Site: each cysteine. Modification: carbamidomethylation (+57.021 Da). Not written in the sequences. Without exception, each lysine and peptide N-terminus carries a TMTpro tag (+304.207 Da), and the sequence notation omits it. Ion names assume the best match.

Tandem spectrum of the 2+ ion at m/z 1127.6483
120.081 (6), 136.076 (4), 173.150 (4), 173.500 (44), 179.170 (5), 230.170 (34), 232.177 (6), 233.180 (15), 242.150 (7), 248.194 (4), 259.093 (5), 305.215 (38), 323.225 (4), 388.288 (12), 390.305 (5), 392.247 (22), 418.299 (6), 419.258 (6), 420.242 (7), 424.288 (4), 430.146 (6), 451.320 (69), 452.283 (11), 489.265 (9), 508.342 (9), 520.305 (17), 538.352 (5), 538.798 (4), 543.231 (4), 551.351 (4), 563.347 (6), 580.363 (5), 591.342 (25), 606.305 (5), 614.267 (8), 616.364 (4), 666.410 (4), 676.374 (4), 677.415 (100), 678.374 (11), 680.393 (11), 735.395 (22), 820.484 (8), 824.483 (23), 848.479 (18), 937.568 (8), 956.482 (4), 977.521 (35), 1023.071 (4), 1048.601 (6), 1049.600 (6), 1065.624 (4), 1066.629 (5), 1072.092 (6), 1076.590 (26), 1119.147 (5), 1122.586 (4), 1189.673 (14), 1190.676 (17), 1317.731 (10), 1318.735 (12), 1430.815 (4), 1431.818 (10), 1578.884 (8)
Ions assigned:
120.08: F immonium
242.15: int IQ
305.22: intact tag
392.25: b1
451.32: y1
520.31: b2
563.35: a3
580.36: y2
591.34: b3
677.42: y3
678.37: b4
735.40: b5
820.48: a6
824.48: y4
848.48: b6
937.57: y5
977.52: b7
1048.60: y6-NH3
1049.60: y6-NH3 13C
1065.62: y6
1066.63: y6 13C
1076.59: b8
1119.15: parent-NH3++
1189.67: b9
1190.68: b9 13C
1317.73: b10
1318.74: b10 13C
1430.82: b11
Putative peptide: SQASGIEVIQLFPEK
How sure: 0.99
Could also be: n/a
Mods: only the fixed ones | Chemical formula: C90[13C]14H170N20[15N]4O30 | Mass error: -2.0 ppm | Cleavages seen: 14 of 14 | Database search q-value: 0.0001 | Protein: Apoptosis-inducing factor 1, mitochondrial (Aifm1, Q9JM53) | Residues: 322-336 | Species: Rattus norvegicus | Neutral mass: 2253.282 Da

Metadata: The biological source of the sample is Rattus norvegicus. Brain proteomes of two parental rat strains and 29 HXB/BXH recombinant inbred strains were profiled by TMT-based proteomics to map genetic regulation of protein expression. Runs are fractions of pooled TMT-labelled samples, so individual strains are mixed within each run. Recorded for this sample: material: whole brain. Digestion was done with trypsin. Instrument: Orbitrap Fusion; fragmentation: HCD.